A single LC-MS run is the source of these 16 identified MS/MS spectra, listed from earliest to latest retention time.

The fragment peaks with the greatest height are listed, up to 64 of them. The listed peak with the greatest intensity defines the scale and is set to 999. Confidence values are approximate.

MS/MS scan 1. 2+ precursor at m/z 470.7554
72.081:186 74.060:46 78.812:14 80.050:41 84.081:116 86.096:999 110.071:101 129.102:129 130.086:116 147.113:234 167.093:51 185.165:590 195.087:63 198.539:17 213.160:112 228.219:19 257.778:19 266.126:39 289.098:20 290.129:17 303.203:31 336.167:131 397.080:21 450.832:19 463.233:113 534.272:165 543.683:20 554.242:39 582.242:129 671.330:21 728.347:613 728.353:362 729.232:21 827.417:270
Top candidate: IVGHAC(cam)GVK - firm, 99%
Cleavages seen: 7 of 8 | Precursor neutral mass: 939.496 Da | Order not shown by the fragments: G7-V8
Peaks accounted for: 72.081 -> imm(V), 84.081 -> imm(K-NH3), 86.096 -> imm(L/I), 110.071 -> imm(H), 129.102 -> y(1)-H2O, 130.086 -> y(1)-NH3, 147.113 -> y(1), 167.093 -> int(GH-CO), 185.165 -> a(2), 195.087 -> int(GH), 213.160 -> b(2), 266.126 -> int(GHA), 289.098 -> int(AC(cam)G), 303.203 -> y(3), 336.167 -> y(6)^2, 463.233 -> y(4), 534.272 -> y(5), 671.330 -> y(6), 728.353 -> y(7), 827.417 -> y(8)

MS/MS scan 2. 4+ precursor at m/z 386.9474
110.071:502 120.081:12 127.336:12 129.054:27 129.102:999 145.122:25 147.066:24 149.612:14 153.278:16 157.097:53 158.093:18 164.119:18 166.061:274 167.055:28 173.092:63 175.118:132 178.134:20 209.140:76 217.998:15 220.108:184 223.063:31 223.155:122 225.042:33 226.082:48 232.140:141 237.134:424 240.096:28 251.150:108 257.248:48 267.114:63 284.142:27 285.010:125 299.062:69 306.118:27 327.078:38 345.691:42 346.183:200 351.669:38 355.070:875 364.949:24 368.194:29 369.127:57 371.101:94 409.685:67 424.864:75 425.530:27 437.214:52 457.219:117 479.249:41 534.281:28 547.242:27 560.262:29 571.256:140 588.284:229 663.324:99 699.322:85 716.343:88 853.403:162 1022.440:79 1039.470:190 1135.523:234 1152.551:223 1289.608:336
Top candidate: GVVHIGEHQNQNGR - firm, 99%
Cleavages seen: 10 of 13 | Precursor neutral mass: 1543.760 Da | Order not shown by the fragments: G1-V2, G6-E7, N10-Q11
Peaks accounted for: 110.071 -> imm(H), 129.102 -> a(2), 157.097 -> b(2), 158.093 -> y(1)-NH3, 175.118 -> y(1), 209.140 -> int(VH-CO), 223.155 -> int(HI-CO), 232.140 -> y(2), 237.134 -> int(VH), 251.150 -> int(HI), 346.183 -> y(3), 437.214 -> int(HIGE), 457.219 -> y(4)-NH3, 479.249 -> b(9)^2, 571.256 -> y(5)-NH3, 588.284 -> y(5), 699.322 -> y(6)-NH3, 716.343 -> y(6), 853.403 -> y(7), 1022.440 -> y(9)-NH3, 1039.470 -> y(9), 1135.523 -> y(10)-NH3, 1152.551 -> y(10), 1289.608 -> y(11)

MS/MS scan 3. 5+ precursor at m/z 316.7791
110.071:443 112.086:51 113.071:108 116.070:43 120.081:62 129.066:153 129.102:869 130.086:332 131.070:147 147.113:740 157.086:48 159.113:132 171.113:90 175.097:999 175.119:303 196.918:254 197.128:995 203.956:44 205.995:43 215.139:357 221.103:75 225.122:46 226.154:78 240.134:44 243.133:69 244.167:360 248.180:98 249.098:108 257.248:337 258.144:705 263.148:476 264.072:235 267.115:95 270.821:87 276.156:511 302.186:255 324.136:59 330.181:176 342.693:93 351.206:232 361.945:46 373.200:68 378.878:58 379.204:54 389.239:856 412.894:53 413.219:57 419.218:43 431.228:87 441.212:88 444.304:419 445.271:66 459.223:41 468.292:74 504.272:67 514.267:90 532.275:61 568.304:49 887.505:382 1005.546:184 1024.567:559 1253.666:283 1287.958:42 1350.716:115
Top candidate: TKPTQHSVQELRR - firm, 99%
Cleavages seen: 8 of 12 | Precursor neutral mass: 1578.859 Da | Order not shown by the fragments: T1-K2, T4-Q5, S7-V8, L11-R12
Peaks accounted for: 110.071 -> imm(H), 112.086 -> imm(R-NH3), 175.119 -> y(1), 342.693 -> y(5)-NH3^2, 351.206 -> y(5)^2, 431.228 -> b(8)-H2O^2, 444.304 -> y(3), 504.272 -> b(9)^2, 568.304 -> y(9)-NH3^2, 887.505 -> y(7), 1024.567 -> y(8), 1253.666 -> y(10), 1350.716 -> y(11)

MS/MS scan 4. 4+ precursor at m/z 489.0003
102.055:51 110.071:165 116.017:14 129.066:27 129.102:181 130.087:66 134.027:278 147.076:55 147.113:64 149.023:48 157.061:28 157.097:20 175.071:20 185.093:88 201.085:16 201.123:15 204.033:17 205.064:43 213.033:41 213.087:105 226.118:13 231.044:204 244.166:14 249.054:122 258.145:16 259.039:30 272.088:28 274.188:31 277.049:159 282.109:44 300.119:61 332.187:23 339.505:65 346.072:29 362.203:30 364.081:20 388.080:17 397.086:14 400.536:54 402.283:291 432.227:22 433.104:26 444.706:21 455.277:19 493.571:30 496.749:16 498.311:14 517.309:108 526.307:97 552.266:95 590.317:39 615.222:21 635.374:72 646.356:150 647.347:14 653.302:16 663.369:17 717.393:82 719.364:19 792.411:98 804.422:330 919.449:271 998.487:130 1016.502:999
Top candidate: RGLQAHEAENKEDLSQK - good, 90%
Cleavages seen: 11 of 16 | Precursor neutral mass: 1951.972 Da | Order not shown by the fragments: R1-Q4, N10-K11, S15-Q16
Peaks accounted for: 102.055 -> imm(E), 110.071 -> imm(H), 129.102 -> y(1)-H2O, 130.087 -> y(1)-NH3, 147.113 -> y(1), 258.145 -> y(2)-NH3, 332.187 -> b(6)^2, 362.203 -> y(3), 432.227 -> b(8)^2, 455.277 -> b(4), 493.571 -> b(13)^3, 496.749 -> b(9)^2, 498.311 -> a(5), 526.307 -> b(5), 590.317 -> y(5), 635.374 -> a(6), 663.369 -> b(6), 719.364 -> y(6), 792.411 -> b(7)

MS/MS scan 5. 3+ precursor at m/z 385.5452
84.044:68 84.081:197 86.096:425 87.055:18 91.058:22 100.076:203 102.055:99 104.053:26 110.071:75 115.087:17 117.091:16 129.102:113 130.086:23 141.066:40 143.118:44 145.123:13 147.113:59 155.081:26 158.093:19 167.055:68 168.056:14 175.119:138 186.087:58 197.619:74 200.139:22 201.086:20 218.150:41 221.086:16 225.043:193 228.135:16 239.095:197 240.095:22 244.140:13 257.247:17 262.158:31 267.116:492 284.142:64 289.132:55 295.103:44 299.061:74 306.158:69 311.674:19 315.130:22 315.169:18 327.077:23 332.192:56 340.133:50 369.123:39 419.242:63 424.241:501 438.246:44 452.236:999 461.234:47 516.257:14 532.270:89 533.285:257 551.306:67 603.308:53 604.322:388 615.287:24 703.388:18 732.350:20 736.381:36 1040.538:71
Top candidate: SRAHVANIMR - firm, 99%
Cleavages seen: 8 of 9 | Precursor neutral mass: 1153.614 Da | Order not shown by the fragments: S1-R2
Peaks accounted for: 86.096 -> imm(L/I), 87.055 -> imm(N), 104.053 -> imm(M), 110.071 -> imm(H), 158.093 -> b(3)^2, 175.119 -> y(1), 186.087 -> int(AN), 200.139 -> int(NI-CO), 228.135 -> int(NI), 244.140 -> b(2), 289.132 -> y(2)-NH3, 306.158 -> y(2), 311.674 -> b(6)^2, 419.242 -> y(3), 424.241 -> a(4), 452.236 -> b(4), 516.257 -> y(4)-NH3, 533.285 -> y(4), 551.306 -> b(5), 604.322 -> y(5), 703.388 -> y(6), 736.381 -> b(7)

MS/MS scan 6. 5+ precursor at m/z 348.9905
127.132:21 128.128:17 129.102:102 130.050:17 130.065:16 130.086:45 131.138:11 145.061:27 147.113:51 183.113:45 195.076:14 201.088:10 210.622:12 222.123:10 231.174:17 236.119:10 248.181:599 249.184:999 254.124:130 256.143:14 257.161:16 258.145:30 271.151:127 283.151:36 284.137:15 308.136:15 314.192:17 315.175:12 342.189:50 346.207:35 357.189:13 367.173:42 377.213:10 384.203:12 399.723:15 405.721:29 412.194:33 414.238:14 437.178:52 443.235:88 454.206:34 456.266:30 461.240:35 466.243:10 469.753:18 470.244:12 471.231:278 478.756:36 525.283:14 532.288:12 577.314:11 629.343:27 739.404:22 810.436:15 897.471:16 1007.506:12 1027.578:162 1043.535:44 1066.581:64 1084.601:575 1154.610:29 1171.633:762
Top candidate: NRAEVSGGGRKPWAQK - firm, 99%
Cleavages seen: 10 of 15 | Precursor neutral mass: 1739.916 Da | Order not shown by the fragments: N1-R2, G8-K11, A14-Q15
Peaks accounted for: 129.102 -> y(1)-H2O, 130.086 -> y(1)-NH3, 145.061 -> int(SG), 147.113 -> y(1), 201.088 -> int(AE), 236.119 -> b(4)^2, 254.124 -> b(2)-NH3, 256.143 -> int(PW-CO), 257.161 -> y(2)-H2O, 258.145 -> y(2)-NH3, 271.151 -> b(2), 284.137 -> int(PW), 314.192 -> a(3), 315.175 -> y(5)^2, 342.189 -> b(3), 346.207 -> y(3), 357.189 -> int(RAE), 443.235 -> a(4), 454.206 -> b(4)-NH3, 471.231 -> b(4), 532.288 -> y(4), 577.314 -> y(11)-H2O^2, 629.343 -> y(5), 1027.578 -> y(9), 1084.601 -> y(10), 1154.610 -> y(11)-NH3, 1171.633 -> y(11)

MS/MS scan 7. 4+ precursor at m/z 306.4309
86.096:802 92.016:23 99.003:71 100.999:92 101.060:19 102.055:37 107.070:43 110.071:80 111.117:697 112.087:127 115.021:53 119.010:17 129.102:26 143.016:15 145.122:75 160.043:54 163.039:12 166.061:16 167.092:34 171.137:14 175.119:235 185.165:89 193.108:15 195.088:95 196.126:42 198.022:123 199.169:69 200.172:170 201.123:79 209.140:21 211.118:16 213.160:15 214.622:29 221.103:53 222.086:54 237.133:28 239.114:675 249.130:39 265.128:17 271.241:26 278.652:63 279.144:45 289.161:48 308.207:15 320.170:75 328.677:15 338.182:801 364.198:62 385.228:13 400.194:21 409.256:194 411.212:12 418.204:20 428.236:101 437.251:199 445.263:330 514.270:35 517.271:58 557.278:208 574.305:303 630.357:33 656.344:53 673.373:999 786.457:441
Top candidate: THVVLVENRR - firm, 99%
Cleavages seen: 7 of 9 | Precursor neutral mass: 1221.694 Da | Order not shown by the fragments: T1-H2, N8-R9
Peaks accounted for: 86.096 -> imm(L/I), 102.055 -> imm(E), 110.071 -> imm(H), 112.087 -> imm(R-NH3), 175.119 -> y(1), 185.165 -> int(VL-CO), 209.140 -> int(HV-CO), 211.118 -> a(2), 213.160 -> int(VL), 214.622 -> y(3)-NH3^2, 221.103 -> b(2)-H2O, 237.133 -> int(HV), 239.114 -> b(2), 278.652 -> y(4)-H2O^2, 279.144 -> y(4)-NH3^2, 320.170 -> b(3)-H2O, 328.677 -> y(5)-NH3^2, 338.182 -> b(3), 400.194 -> int(ENR), 409.256 -> a(4), 428.236 -> y(3)-NH3, 437.251 -> b(4), 445.263 -> y(3), 557.278 -> y(4)-NH3, 574.305 -> y(4), 656.344 -> y(5)-NH3, 673.373 -> y(5), 786.457 -> y(6)

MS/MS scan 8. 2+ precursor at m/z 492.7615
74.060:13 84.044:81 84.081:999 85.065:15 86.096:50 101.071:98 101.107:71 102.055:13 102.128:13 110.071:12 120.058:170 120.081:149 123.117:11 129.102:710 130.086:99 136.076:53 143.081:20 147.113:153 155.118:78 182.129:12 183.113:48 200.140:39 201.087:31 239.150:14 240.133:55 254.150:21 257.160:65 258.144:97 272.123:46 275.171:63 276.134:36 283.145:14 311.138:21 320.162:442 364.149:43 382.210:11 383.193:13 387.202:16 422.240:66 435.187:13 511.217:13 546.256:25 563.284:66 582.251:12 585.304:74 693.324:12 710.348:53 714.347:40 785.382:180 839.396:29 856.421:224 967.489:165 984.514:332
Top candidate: KAAEYFQK - firm, 99%
Cleavages seen: 7 of 7 | Precursor neutral mass: 983.508 Da | Order not shown by the fragments: none
Peaks accounted for: 84.044 -> imm(E-H2O), 84.081 -> imm(K-NH3), 101.071 -> imm(Q), 101.107 -> a(1), 102.055 -> imm(E), 120.081 -> imm(F), 129.102 -> y(1)-H2O, 130.086 -> y(1)-NH3, 136.076 -> imm(Y), 147.113 -> y(1), 182.129 -> b(2)-H2O, 183.113 -> b(2)-NH3, 200.140 -> b(2), 254.150 -> b(3)-NH3, 257.160 -> y(2)-H2O, 258.144 -> y(2)-NH3, 272.123 -> int(AAE), 275.171 -> y(2), 364.149 -> int(AEY), 382.210 -> b(4)-H2O, 383.193 -> b(4)-NH3, 422.240 -> y(3), 435.187 -> int(AAEY), 511.217 -> int(AEYF), 546.256 -> b(5)-NH3, 563.284 -> b(5), 585.304 -> y(4), 693.324 -> b(6)-NH3, 710.348 -> b(6), 714.347 -> y(5), 785.382 -> y(6), 839.396 -> y(7)-NH3, 856.421 -> y(7), 984.514 -> prec

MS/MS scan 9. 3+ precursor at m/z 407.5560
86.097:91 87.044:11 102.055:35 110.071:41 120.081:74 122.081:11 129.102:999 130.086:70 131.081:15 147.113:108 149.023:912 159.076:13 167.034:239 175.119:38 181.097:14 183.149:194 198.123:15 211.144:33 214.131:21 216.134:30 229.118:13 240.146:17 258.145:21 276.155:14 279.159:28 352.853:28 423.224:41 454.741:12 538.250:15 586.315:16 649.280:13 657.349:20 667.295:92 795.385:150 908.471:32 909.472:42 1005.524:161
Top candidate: SKPLKEDFEK - firm, 99%
Cleavages seen: 8 of 9 | Precursor neutral mass: 1219.646 Da | Order not shown by the fragments: S1-K2
Peaks accounted for: 86.097 -> imm(L/I), 102.055 -> imm(E), 120.081 -> imm(F), 129.102 -> y(1)-H2O, 130.086 -> y(1)-NH3, 147.113 -> y(1), 198.123 -> b(2)-H2O, 216.134 -> b(2), 258.145 -> y(2)-H2O, 276.155 -> y(2), 423.224 -> y(3), 454.741 -> y(7)^2, 538.250 -> y(4), 649.280 -> y(5)-H2O, 667.295 -> y(5), 795.385 -> y(6), 908.471 -> y(7), 1005.524 -> y(8)

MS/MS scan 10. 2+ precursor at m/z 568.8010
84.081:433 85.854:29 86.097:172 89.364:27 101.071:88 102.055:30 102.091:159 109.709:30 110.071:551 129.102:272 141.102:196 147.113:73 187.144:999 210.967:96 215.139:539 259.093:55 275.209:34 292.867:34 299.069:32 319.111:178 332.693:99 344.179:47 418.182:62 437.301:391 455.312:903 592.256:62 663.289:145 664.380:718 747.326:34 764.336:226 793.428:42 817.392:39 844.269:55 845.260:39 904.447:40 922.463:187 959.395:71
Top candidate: TLEEPPSHVK - good, 90%
Cleavages seen: 4 of 9 | Precursor neutral mass: 1135.587 Da | Order not shown by the fragments: T1-L2, P5-V9
Peaks accounted for: 84.081 -> imm(K-NH3), 86.097 -> imm(L/I), 102.055 -> imm(E), 110.071 -> imm(H), 129.102 -> y(1)-H2O, 147.113 -> y(1), 187.144 -> a(2), 215.139 -> b(2), 259.093 -> int(EE), 332.693 -> y(6)^2, 344.179 -> b(3), 664.380 -> y(6), 793.428 -> y(7), 904.447 -> y(8)-H2O, 922.463 -> y(8)

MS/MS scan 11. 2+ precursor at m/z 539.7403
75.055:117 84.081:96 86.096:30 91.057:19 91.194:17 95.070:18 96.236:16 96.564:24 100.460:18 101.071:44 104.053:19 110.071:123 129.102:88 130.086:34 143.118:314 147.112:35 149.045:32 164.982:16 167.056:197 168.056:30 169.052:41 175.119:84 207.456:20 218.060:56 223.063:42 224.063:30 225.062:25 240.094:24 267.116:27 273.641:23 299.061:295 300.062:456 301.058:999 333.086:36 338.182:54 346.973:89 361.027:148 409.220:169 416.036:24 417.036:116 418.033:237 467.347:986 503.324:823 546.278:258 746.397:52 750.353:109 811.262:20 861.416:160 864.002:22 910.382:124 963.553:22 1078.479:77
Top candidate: GC(cam)DSLHAYR - firm, 99%
Cleavages seen: 6 of 8 | Precursor neutral mass: 1077.466 Da | Order not shown by the fragments: G1-C2, S4-L5
Peaks accounted for: 86.096 -> imm(L/I), 110.071 -> imm(H), 175.119 -> y(1), 218.060 -> b(2), 273.641 -> y(4)^2, 333.086 -> b(3), 338.182 -> y(2), 409.220 -> y(3), 546.278 -> y(4), 746.397 -> y(6), 861.416 -> y(7), 1078.479 -> prec

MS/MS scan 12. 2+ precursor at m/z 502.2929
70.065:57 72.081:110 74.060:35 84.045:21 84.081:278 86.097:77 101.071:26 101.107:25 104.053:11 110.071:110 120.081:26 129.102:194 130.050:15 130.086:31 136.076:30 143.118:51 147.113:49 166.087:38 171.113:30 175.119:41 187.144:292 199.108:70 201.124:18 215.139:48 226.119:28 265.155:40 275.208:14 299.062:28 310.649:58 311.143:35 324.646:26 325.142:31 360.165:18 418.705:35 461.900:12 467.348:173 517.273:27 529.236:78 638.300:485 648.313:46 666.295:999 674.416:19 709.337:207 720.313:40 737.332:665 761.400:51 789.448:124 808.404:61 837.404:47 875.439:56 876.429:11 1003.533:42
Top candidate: TLDANTLKK - good, 90%
Cleavages seen: 4 of 8 | Precursor neutral mass: 1002.571 Da | Order not shown by the fragments: T1-L2, A4-L7
Peaks accounted for: 74.060 -> a(1), 84.081 -> imm(K-NH3), 86.097 -> imm(L/I), 101.107 -> imm(K), 129.102 -> y(1)-H2O, 130.086 -> y(1)-NH3, 147.113 -> y(1), 187.144 -> a(2), 215.139 -> b(2), 275.208 -> y(2), 674.416 -> y(6), 789.448 -> y(7)

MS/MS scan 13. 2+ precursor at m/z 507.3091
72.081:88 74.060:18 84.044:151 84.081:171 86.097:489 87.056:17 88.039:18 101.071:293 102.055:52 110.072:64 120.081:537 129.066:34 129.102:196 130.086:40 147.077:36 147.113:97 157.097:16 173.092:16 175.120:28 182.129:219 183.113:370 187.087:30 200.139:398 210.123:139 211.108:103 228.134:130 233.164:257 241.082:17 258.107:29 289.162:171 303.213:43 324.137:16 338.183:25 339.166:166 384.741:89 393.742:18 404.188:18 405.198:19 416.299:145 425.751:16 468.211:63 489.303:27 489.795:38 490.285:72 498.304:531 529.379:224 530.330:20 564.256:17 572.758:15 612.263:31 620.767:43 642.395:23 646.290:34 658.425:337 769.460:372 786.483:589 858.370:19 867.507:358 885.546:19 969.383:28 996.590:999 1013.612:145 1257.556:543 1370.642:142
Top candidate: QVQEILRK - firm, 99%
Cleavages seen: 7 of 7 | Precursor neutral mass: 1012.604 Da | Order not shown by the fragments: none
Peaks accounted for: 72.081 -> imm(V), 84.044 -> imm(E-H2O), 84.081 -> imm(K-NH3), 86.097 -> imm(L/I), 101.071 -> a(1), 102.055 -> imm(E), 129.102 -> y(1)-H2O, 130.086 -> y(1)-NH3, 147.113 -> y(1), 200.139 -> a(2), 210.123 -> b(2)-H2O, 211.108 -> b(2)-NH3, 228.134 -> b(2), 258.107 -> int(QE), 303.213 -> y(2), 338.183 -> b(3)-H2O, 339.166 -> b(3)-NH3, 384.741 -> y(6)-H2O^2, 393.742 -> y(6)^2, 416.299 -> y(3), 468.211 -> b(4)-NH3, 498.304 -> prec-H2O^2, 529.379 -> y(4), 658.425 -> y(5), 769.460 -> y(6)-NH3, 786.483 -> y(6), 867.507 -> b(7), 885.546 -> y(7), 1013.612 -> prec
Probably mixed in: FINERPDNQDGGR [z=3] - 175.120 -> y(1), 289.162 -> y(3), 404.188 -> y(4), 646.290 -> y(6), 858.370 -> y(8), 1257.556 -> y(11), 1370.642 -> y(12)

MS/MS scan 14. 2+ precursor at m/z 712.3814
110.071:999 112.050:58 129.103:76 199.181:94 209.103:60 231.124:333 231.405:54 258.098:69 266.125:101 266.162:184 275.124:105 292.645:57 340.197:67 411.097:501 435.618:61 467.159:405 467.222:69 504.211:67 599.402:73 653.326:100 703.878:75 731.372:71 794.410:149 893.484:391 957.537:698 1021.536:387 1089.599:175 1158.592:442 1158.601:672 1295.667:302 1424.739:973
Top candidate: KHHQVSIAFSGGR - good, 90%
Cleavages seen: 5 of 12 | Precursor neutral mass: 1422.748 Da | Order not shown by the fragments: S6-R13
Peaks accounted for: 110.071 -> imm(H), 266.125 -> int(HQ), 266.162 -> b(2), 275.124 -> int(HH), 703.878 -> prec-NH3^2, 794.410 -> y(8), 893.484 -> y(9), 1021.536 -> y(10), 1158.601 -> y(11), 1295.667 -> y(12)

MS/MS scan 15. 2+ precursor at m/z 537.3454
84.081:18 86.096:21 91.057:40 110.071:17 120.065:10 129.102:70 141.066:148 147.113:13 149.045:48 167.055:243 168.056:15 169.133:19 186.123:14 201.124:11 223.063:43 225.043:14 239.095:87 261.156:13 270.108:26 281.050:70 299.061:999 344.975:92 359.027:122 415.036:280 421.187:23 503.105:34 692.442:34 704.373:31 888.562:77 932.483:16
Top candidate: GKPVYILKR - good, 90%
Cleavages seen: 2 of 8 | Precursor neutral mass: 1072.676 Da | Order not shown by the fragments: G1-K2, P3-V4, Y5-R9
Peaks accounted for: 84.081 -> imm(K-NH3), 86.096 -> imm(L/I), 186.123 -> b(2), 692.442 -> y(5), 888.562 -> y(7)

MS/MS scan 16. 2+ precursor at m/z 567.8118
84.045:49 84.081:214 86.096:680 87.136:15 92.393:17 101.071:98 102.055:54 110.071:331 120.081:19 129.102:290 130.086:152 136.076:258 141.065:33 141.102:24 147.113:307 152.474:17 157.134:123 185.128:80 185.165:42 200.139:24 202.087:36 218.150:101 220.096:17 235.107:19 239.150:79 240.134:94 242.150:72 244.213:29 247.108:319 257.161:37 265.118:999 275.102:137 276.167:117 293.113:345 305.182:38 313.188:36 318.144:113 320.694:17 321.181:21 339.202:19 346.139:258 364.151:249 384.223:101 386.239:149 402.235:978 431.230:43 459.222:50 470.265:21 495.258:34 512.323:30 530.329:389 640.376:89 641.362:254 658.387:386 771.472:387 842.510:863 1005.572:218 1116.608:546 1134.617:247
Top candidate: EYALQKPSAK - firm, 99%
Cleavages seen: 9 of 9 | Precursor neutral mass: 1133.609 Da | Order not shown by the fragments: none
Peaks accounted for: 84.045 -> imm(E-H2O), 84.081 -> imm(K-NH3), 86.096 -> imm(L/I), 101.071 -> imm(Q), 102.055 -> a(1), 129.102 -> y(1)-H2O, 130.086 -> y(1)-NH3, 136.076 -> imm(Y), 147.113 -> y(1), 157.134 -> int(AL-CO), 185.128 -> int(AL), 200.139 -> y(2)-H2O, 218.150 -> y(2), 235.107 -> int(YA), 242.150 -> int(LQ), 257.161 -> int(QK), 265.118 -> a(2), 275.102 -> b(2)-H2O, 293.113 -> b(2), 305.182 -> y(3), 313.188 -> int(ALQ), 320.694 -> y(6)-H2O^2, 321.181 -> y(6)-NH3^2, 346.139 -> b(3)-H2O, 364.151 -> b(3), 384.223 -> y(4)-H2O, 386.239 -> y(7)^2, 402.235 -> y(4), 459.222 -> b(4)-H2O, 512.323 -> y(5)-H2O, 530.329 -> y(5), 640.376 -> y(6)-H2O, 641.362 -> y(6)-NH3, 658.387 -> y(6), 771.472 -> y(7), 842.510 -> y(8), 1005.572 -> y(9), 1134.617 -> prec

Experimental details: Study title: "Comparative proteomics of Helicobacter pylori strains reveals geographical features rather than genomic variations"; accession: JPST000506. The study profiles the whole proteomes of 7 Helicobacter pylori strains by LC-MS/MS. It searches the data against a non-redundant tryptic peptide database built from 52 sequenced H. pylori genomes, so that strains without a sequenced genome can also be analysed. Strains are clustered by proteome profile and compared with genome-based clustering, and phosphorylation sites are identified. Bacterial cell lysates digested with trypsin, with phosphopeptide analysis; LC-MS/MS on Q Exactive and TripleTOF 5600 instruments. The sample: organism: Helicobacter pylori. Digest: trypsin.